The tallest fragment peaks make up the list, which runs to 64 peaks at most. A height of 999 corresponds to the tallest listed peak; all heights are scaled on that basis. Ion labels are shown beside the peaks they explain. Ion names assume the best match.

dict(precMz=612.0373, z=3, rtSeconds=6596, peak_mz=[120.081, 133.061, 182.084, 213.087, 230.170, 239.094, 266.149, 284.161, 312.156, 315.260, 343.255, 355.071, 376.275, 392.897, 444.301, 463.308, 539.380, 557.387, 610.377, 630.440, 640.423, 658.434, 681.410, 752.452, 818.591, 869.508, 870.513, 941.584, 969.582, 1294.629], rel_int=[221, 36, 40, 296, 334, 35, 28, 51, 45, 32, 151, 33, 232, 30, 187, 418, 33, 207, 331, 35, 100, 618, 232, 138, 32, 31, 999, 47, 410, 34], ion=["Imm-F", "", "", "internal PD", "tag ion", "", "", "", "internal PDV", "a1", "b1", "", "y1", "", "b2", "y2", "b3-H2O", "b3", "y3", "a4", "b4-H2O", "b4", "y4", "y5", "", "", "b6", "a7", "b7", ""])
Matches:
1. [TMT6plex]-LTLTPDVIAAFSK[TMT6plex] (confidence 99%)
Elemental formula: C80[13C]8H146N16[15N]2O23
Calculated monoisotopic mass: 1833.1017 Da
Explained intensity: 94%
Observed mass: 1833.090 Da
Residues the ladder does not order: P5-D6

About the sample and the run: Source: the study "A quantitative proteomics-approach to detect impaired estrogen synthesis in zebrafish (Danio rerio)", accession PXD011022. Organism of origin: Danio rerio. Recorded for this sample: material: liver; time: 21 days exposure. Digestion of the proteins employed trypsin. MS/MS acquired on Q Exactive.